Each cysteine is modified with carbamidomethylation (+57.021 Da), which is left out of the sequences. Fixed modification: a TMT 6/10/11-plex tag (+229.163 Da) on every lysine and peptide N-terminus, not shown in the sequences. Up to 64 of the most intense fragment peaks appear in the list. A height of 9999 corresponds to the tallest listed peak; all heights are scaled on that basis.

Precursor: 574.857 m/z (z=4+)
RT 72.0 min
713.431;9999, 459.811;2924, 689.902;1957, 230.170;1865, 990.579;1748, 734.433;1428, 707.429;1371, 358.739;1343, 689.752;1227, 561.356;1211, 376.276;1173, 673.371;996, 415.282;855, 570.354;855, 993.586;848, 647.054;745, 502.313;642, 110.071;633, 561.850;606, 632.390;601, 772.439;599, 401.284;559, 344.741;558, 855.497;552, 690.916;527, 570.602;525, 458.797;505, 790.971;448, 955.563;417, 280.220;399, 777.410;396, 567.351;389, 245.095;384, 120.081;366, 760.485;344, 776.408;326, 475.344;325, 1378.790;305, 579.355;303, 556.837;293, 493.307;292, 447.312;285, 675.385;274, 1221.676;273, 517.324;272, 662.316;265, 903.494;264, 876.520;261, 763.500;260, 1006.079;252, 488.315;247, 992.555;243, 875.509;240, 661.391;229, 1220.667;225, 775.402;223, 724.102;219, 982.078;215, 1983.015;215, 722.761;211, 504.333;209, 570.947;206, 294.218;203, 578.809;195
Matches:
  KELSSFIDKGQK - 0.99
Mods: only the fixed ones | Monoisotopic mass: 2295.3974 Da | Share of listed intensity explained: 41% | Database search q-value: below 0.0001 | Species: Felis catus | Observed mass: 2295.399 Da | Order not fixed by the main ion series: F6-I7
Peak assignments:
| m/z | ion |
|---|---|
| 120.081 | imm. F |
| 230.170 | cleaved tag |
| 294.218 | b1^2+ |
| 358.739 | b2^2+ |
| 376.276 | y1 |
| 415.282 | b3^2+ |
| 458.797 | b4^2+ |
| 459.811 | y4^2+ |
| 493.307 | b5-H2O^2+ |
| 502.313 | b5^2+ |
| 504.333 | y2 |
| 517.324 | y5^2+ |
| 561.356 | y3 |
| 570.354 | p-H2O^4+ |
| 570.602 | p-NH3^4+ |
| 579.355 | b9^3+ |
| 632.390 | b7^2+ |
| 689.902 | b8^2+ |
| 690.916 | y8^2+ |
| 734.433 | y9^2+ |
| 790.971 | y10^2+ |
| 855.497 | y11^2+ |
| 1378.790 | b8 |

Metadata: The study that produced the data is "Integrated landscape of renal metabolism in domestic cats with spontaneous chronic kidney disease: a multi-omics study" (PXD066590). Sample origin: Felis catus. Sample details: material: kidney medulla. Proteolytic enzyme: trypsin. Instrument for these spectra: Orbitrap Fusion Lumos.